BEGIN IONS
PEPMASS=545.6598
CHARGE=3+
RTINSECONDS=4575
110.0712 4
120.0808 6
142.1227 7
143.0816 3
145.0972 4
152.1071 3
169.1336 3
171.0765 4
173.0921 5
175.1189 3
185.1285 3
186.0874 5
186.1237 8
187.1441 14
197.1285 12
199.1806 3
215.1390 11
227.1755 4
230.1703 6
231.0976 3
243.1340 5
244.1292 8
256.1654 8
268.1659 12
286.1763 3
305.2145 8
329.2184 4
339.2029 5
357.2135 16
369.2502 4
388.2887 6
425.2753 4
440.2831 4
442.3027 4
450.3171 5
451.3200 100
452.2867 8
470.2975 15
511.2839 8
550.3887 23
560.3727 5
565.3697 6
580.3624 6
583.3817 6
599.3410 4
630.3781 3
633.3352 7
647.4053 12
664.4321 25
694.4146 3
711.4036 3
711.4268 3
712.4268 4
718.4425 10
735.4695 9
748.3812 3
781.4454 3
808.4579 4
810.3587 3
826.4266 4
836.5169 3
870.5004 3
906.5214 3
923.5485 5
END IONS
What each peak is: internal AA 143.08, internal TA-CO 145.10, internal TA 173.09, internal AL 185.13, internal AN 186.09, a2+ 187.14, b2-H2O+ 197.13, internal LL-CO 199.18, b2+ 215.14, internal LL 227.18, internal LE 243.13, internal TAA 244.13, internal AAL 256.17, b3-H2O+ 268.17, b3+ 286.18, tag ion 305.21, a4+ 329.22, b4-H2O+ 339.20, b4+ 357.21, internal AALL 369.25, a5+ 442.30, y1+ 451.32, b5-H2O+ 452.29, b5+ 470.30, y2+ 550.39, b6-H2O+ 565.37, b6+ 583.38, y3-NH3+ 647.41, y3+ 664.43, b7-H2O+ 694.41, b7+ 712.43, y4-NH3+ 718.44, y4+ 735.47, b8-H2O+ 781.45, y5+ 836.52, y6-NH3+ 906.52, y6+ 923.55
Best candidate: LTAALLESTANVK(+304.21), near certain
Calculated mass: 1633.9575 Da; Matched intensity: 76%; Protein: Homer protein homolog 1 (Homer1, Q9Z214); Position in protein: 209-221

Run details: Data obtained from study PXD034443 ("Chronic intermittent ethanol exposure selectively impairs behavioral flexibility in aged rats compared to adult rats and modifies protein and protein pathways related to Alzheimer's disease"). Taxonomy: Rattus norvegicus. The sample: material: hippocampus; time: young adult (8 weeks old at start); tmt mix: ethanol gavage and water gavage rats; fraction: 4. Proteolysis was carried out with trypsin. For these measurements the instrument was Q Exactive HF.